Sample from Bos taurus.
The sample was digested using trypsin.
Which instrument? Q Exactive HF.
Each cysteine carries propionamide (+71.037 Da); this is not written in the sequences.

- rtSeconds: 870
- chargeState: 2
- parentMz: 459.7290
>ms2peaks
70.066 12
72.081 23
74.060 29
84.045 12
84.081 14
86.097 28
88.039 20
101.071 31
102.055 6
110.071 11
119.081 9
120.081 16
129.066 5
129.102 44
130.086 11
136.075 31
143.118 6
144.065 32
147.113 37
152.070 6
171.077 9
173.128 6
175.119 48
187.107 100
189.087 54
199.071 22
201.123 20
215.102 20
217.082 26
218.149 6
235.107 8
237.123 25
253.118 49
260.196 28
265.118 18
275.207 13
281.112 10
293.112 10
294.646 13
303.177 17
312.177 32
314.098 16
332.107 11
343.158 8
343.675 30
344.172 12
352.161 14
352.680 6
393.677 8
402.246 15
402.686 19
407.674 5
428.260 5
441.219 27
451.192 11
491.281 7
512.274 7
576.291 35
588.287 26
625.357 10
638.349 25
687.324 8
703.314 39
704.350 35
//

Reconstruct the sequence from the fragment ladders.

The 2+ precursor at m/z 459.7290 corresponds to a neutral mass of 917.443 Da.

y series, C-terminal end first, starting from the mass of water plus a proton (19.018):
y1 175.119: +156.101 = R
y2 303.177: +128.058 = Q
y3 402.246: +99.069 = V
y4 576.291: +174.045 = C(+71.04)
y5 704.350: +128.059 = Q
How far from the last y ion to MH+? 214.10 = maybe D + V; order not shown

Beginning at a proton (1.007), read the b ions from the N-terminus:
b2 215.102: +214.095 = maybe D + V; order not shown
b3 343.158: +128.056 = Q

Together the steps give [214.095 Da]QCVQR, with each open stretch written as its mass.

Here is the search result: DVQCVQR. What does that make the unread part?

214.095: DV, 214.095 by calculation
Whole peptide: calculated 917.439 Da, measured 917.443.

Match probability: 0.90
Identified fragments: 72.08 Imm-V, 84.05 Imm-Q-NH3, 88.04 a1, 101.07 Imm-Q, 175.12 y1, 187.11 a2, 215.10 b2, 303.18 y2, 343.16 b3, 352.68 y5^2, 402.25 y3, 576.29 y4, 687.32 y5-NH3, 704.35 y5